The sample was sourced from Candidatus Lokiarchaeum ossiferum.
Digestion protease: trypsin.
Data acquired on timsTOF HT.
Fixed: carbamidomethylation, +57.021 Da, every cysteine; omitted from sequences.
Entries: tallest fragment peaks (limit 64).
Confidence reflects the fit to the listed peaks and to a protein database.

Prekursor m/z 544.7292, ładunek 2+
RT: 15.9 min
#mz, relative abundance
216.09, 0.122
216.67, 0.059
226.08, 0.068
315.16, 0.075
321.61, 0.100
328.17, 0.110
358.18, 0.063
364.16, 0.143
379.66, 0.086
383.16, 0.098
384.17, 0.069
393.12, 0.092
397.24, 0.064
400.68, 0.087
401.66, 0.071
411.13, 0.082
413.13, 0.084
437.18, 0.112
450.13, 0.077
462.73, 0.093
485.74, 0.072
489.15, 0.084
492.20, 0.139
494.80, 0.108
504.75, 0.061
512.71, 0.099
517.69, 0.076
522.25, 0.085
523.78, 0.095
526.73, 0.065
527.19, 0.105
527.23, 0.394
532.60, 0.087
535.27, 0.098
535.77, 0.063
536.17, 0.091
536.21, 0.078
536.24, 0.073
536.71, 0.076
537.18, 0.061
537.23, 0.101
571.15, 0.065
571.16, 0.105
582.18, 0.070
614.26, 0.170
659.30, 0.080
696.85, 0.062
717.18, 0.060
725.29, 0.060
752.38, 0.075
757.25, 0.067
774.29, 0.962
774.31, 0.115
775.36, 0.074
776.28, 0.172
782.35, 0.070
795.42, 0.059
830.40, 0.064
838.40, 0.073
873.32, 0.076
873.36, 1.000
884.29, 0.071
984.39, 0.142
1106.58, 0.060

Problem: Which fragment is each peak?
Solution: 216.09 b2; 315.16 b3; 364.16 y3; 393.12 int. CSY-H2O; 411.13 int. CSY; 437.18 y7++; 527.23 y4; 536.21 p-NH3++; 571.16 int. CSYC; 614.26 y5; 725.29 b6; 757.25 y6-NH3; 774.29 y6; 873.36 y7; 984.39 y8-NH3

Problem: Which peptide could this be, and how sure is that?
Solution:
#1 SQVCSYCGK, near certain, 99%

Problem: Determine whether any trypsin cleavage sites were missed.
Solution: None were missed.

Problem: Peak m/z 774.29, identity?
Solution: The ion observed at m/z 774.29 is y6. It represents the last 6 residues (CSYCGK), charge 1+.

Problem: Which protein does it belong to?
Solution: Zinc-ribbon domain-containing protein (NEF87_001693, A0ABY6HQ00), residues 498 to 506.

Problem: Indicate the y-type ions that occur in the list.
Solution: y3, y4, y5, y6 and y7.